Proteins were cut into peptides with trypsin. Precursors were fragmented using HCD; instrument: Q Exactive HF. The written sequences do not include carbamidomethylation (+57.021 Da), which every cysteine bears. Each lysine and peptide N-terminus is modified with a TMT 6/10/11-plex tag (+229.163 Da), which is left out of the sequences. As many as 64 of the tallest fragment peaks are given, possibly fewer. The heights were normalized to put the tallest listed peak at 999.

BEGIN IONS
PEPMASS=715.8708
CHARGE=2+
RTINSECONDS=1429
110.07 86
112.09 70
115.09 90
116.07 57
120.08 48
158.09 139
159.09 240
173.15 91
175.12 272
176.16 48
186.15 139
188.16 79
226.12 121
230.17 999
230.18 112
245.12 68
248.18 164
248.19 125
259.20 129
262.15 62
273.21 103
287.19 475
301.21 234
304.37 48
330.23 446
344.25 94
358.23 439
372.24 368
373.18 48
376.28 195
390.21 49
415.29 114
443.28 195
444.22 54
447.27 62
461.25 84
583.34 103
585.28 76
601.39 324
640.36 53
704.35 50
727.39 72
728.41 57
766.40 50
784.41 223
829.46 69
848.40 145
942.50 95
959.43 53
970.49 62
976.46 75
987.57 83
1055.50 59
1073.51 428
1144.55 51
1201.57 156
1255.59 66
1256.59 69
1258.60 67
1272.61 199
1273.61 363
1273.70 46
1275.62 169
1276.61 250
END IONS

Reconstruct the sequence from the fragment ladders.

Precursor neutral mass is 1429.727 Da (m/z 715.8708, charge state 2+).

Take water plus a proton (19.018) as the start and read the y series from the C-terminus:
y1 175.12: +156.10 = R
y2 262.15: +87.03 = S
y(n) 390.21: +128.06 = perhaps Q, or A + G (order unknown)
y(n) 461.25: +71.04 = A
y(n) 704.35: +243.10 = perhaps D + Q, or E + N, or G + W (order unknown)
y(n) 848.40: +144.05 = perhaps G + S (order unknown)
y(n) 976.46: +128.06 = Q
y(n) 1073.51: +97.05 = P
y(n) 1144.55: +71.04 = A
Going from the last y ion to the whole peptide (MH+): 286.18 = G with the terminal +229.16

b ions, from the N-terminus, starting at a proton (1.007):
b1 287.19: +286.18 = G with the terminal +229.16
b2 358.23: +71.04 = A
b4 583.34: +225.11 = perhaps P + Q (order unknown)
b5 640.36: +57.02 = G
b6 727.39: +87.03 = S
b7 784.41: +57.02 = G
b8 970.49: +186.08 = W

Putting the steps together: GAPQGSGWA(128.06 Da)SR. This is not a full sequence.

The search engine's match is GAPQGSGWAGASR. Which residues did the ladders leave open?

128.06: GA, 128.059 by calculation
Peptide mass: 1429.727 Da (calculated).

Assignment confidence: very high, 99%
Peak identities: 112.09 (R-NH3 immonium); 158.09 (y1-NH3); 159.09 (W immonium); 175.12 (y1); 226.12 (internal PQ); 230.17 (intact tag); 245.12 (y2-NH3); 259.20 (a1); 262.15 (y2); 287.19 (b1); 330.23 (a2); 358.23 (b2); 373.18 (y4-NH3); 390.21 (y4); 444.22 (y5-NH3); 461.25 (y5); 583.34 (b4); 640.36 (b5); 704.35 (y7); 727.39 (b6); 766.40 (b7-H2O); 784.41 (b7); 848.40 (y9); 942.50 (a8); 959.43 (y10-NH3); 970.49 (b8); 976.46 (y10); 1055.50 (y11-H2O); 1073.51 (y11); 1144.55 (y12)